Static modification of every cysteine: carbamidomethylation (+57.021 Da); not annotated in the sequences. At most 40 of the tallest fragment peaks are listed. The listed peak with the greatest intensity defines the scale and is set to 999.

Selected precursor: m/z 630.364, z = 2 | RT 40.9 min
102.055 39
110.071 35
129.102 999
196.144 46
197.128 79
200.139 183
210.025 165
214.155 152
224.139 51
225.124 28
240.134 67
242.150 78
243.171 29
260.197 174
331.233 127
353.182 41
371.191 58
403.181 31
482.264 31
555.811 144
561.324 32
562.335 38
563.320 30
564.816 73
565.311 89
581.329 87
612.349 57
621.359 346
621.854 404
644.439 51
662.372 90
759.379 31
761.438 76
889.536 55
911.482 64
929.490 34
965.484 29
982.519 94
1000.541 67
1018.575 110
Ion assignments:
  102.055 imm(E)
  200.139 AK internal
  214.155 a2
  224.139 b2-H2O
  225.124 b2-NH3
  242.150 b2
  243.171 y2-NH3
  260.197 y2
  331.233 y3
  353.182 b3-H2O
  371.191 b3
  403.181 TTEA internal
  482.264 b4-NH3
  555.811 b10-H2O 2+
  561.324 y5
  564.816 b10 2+
  581.329 b5-NH3
  621.359 precursor-H2O 2+
  621.854 precursor-NH3 2+
  662.372 y6
  761.438 y7
  889.536 y8
  911.482 b8-H2O
  929.490 b8
  982.519 b9-H2O
  1018.575 y9
Proposed peptide: QLEKVTTEAKL
Probability: 99%
Modifications: none
Intensity explained: 60%
Source protein: Myosin-9 (MYH9, P35579)
Location: 963-973

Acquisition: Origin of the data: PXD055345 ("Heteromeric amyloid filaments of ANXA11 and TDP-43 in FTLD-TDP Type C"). The sample is from Homo sapiens. Sample conditions: material: prefrontal cortex, sarkosyl-insoluble filament extract; clinical group: FTLD-TDP type C; extract: sarkosyl-insoluble, chymotrypsin digest; fraction: 1. Proteins were cut into peptides with chymotrypsin. Data were collected with HCD fragmentation on Q Exactive Plus.